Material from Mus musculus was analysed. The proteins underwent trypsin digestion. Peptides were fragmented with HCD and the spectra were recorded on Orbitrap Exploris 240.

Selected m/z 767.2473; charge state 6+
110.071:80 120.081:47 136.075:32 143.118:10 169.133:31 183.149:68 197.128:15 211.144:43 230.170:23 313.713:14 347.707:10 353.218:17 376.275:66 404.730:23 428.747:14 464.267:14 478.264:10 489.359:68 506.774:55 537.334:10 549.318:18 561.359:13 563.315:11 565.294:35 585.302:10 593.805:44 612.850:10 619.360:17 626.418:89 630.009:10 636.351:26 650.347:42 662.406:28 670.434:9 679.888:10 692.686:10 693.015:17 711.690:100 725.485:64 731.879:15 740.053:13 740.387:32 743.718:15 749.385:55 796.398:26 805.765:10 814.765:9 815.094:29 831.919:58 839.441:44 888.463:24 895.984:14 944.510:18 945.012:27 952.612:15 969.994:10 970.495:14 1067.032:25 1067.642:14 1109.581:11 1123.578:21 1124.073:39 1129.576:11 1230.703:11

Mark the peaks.
Imm-H	110.071
Imm-F	120.081
Imm-Y	136.075
int. PV-28	169.133
int. IP-28	183.149
int. PV	197.128
int. IP	211.144
intact tag	230.170
y3^2	313.713
int. PVVG	353.218
y1	376.275
b6^2	428.747
y2	489.359
b3	561.359
b9^2	565.294
b10^2	593.805
y3	626.418
y14^3	630.009
b11^2	650.347
b4	662.406
y9^2	679.888
b17^3	692.686
b17^3+i	693.015
b18^3	711.690
y4	725.485
b12^2	731.879
b19^3	749.385
b13^2	796.398
b21^3	814.765
b14^2	831.919
y12^2	839.441
b15^2	888.463
y13^2	895.984
y14^2	944.510
y14^2+i	945.012
y6	952.612
b16^2	969.994
b16^2+i	970.495
b18^2	1067.032
y7	1067.642
b19^2	1123.578
b19^2+i	1124.073
b9	1129.576
y8	1230.703

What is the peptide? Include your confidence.
[TMT6plex]-AFITHGGTN[Deamidated]GIYEAIYHGIPVVGIPLFGDQYDNIVHLK[TMT6plex]
Confidence: 95%